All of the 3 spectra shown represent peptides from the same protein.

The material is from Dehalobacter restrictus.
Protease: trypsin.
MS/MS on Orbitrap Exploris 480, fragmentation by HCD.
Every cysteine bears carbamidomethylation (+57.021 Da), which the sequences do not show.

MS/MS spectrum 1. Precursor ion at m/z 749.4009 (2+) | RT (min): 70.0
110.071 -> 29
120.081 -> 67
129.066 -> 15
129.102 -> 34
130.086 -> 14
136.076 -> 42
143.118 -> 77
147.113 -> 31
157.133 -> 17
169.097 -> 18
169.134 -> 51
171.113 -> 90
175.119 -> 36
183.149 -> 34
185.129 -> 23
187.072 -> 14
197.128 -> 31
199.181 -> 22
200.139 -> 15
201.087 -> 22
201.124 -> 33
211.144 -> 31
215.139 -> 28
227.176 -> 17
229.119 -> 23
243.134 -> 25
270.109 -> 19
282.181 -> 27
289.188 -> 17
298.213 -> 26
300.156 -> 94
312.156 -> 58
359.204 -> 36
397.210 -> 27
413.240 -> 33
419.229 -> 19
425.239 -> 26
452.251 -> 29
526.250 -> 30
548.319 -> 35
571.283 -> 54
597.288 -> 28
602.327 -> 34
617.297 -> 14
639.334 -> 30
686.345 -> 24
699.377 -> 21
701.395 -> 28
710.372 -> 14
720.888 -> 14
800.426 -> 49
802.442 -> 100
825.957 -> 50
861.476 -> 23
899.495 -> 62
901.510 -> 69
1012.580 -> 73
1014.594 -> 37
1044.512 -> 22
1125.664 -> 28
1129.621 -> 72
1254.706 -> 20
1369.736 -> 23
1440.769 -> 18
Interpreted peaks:
y1 175.119
b3 270.109
internal-DPV 312.156
internal-PVDL 425.239
b6 597.288
y5 602.327
y6 701.395
y13(2+) 720.888
y7 802.442
y8 901.510
y9 1014.594
y10 1129.621
y13 1440.769
Best candidate: GDPVDLVTVAENLR [almost certain, 99%]
Probably mixed in: AVEIIAPLADEIIVTKPDSPR (3+, m/z 749.76): b2 171.113, b3 300.156, y3 359.204, b4 413.240, y5 571.283, y6 699.377, y7 800.426, y8 899.495, y9 1012.580, y10 1125.664, y11 1254.706, y12 1369.736

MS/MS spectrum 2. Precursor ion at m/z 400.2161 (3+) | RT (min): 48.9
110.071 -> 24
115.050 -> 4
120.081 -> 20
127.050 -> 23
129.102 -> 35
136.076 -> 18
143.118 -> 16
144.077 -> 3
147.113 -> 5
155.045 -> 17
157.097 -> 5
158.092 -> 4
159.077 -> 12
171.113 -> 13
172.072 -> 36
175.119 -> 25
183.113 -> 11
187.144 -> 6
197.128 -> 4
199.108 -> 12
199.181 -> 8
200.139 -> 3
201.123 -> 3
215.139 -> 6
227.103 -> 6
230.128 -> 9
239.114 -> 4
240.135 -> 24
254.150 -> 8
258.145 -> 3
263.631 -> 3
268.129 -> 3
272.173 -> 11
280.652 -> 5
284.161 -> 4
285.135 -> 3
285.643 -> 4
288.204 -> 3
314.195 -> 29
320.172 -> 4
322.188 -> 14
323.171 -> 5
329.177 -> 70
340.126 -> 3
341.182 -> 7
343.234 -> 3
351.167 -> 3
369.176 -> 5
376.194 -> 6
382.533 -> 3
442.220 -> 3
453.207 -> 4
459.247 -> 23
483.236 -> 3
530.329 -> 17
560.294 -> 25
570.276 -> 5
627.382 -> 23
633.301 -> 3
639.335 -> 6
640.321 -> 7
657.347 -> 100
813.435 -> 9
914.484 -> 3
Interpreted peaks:
Imm-H 110.071
Imm-F 120.081
internal-GV-CO 129.102
a2 144.077
b2-NH3 155.045
internal-GV 157.097
y1-NH3 158.092
internal-TG 159.077
internal-PT-CO 171.113
b2 172.072
y1 175.119
internal-LT-CO 187.144
internal-VP 197.128
internal-PT 199.108
internal-LT 215.139
y3(2+) 230.128
internal-TH 239.114
internal-TGV-H2O 240.135
internal-GVP 254.150
internal-TGV 258.145
b3-NH3 268.129
y4(2+) 280.652
internal-HF 285.135
y5-H2O(2+) 320.172
y2 322.188
y5(2+) 329.177
b4-NH3 369.176
y3-NH3 442.220
y3 459.247
internal-PTHF 483.236
y4 560.294
y5-NH3 640.321
y5 657.347
y7 813.435
y8 914.484
Best candidate: GNLTGVPTHFR [almost certain, 99%]

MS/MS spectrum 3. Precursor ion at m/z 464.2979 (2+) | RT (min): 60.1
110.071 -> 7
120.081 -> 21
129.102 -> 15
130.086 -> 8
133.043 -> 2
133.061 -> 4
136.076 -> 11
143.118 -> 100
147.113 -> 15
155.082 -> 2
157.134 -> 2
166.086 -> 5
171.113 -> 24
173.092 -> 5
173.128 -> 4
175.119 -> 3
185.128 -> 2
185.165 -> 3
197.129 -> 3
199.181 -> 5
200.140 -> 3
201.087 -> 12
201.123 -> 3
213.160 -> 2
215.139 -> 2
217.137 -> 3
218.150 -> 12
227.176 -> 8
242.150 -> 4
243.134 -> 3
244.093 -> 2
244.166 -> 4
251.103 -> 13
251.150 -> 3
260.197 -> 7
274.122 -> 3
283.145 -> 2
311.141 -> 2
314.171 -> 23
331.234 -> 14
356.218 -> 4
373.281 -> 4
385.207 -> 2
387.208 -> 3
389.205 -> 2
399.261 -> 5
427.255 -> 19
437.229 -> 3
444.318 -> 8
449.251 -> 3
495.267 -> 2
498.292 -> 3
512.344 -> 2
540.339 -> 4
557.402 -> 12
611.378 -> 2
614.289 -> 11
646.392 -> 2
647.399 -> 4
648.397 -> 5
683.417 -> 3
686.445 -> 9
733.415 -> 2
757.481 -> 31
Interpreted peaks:
y1-H2O 129.102
y1-NH3 130.086
a2 143.118
y1 147.113
internal-IA-CO 157.134
b2 171.113
internal-AE-CO 173.092
internal-IA 185.128
internal-II-CO 199.181
y2-H2O 200.140
internal-AE 201.087
y2-NH3 201.123
internal-EI-CO 215.139
y2 218.150
internal-II 227.176
b3 242.150
internal-EI 243.134
internal-IAE 314.171
y3 331.234
internal-EII 356.218
internal-IAEI 427.255
y4 444.318
y5 557.402
y6 686.445
y7 757.481
Best candidate: GIAEIIIAK [almost certain, 99%]

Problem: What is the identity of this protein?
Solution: Replicative DNA helicase (dnaB, A0A857DN87).

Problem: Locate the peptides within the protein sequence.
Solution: GDPVDLVTVAENLR (59-72), GNLTGVPTHFR (178-188), GIAEIIIAK (406-414).

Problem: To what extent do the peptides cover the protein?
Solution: A total of 34 of 442 residues (8%).